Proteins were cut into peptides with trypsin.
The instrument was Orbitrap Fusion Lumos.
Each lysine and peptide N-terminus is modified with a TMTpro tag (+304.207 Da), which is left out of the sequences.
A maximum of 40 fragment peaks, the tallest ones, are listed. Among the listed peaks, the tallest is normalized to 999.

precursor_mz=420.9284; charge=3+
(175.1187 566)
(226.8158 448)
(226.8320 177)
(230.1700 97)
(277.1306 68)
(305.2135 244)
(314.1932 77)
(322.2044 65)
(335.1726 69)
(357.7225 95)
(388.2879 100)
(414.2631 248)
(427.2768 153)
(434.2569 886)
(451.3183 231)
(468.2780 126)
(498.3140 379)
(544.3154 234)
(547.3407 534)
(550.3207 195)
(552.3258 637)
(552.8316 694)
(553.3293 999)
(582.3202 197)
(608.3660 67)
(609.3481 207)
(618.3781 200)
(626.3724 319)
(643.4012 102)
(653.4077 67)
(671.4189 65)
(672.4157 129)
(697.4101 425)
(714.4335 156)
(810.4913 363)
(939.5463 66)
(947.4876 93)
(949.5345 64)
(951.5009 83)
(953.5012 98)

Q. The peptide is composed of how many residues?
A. A total of 8 residues.

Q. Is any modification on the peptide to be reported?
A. Nope.

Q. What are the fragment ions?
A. 175.1187 (y1), 305.2135 (intact tag), 314.1932 (y2-NH3), 322.2044 (y5 2+), 357.7225 (y6 2+), 414.2631 (y7 2+), 427.2768 (y3-NH3), 434.2569 (b1), 498.3140 (y4-NH3), 547.3407 (b2), 618.3781 (b3), 626.3724 (y5-NH3), 643.4012 (y5), 697.4101 (y6-NH3), 714.4335 (y6), 810.4913 (y7-NH3)

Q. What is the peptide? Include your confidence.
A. EIAQALRR
Confidence: 0.90
Other candidates: ELAQALRR (0.05)
Mass alone cannot separate the I and L versions.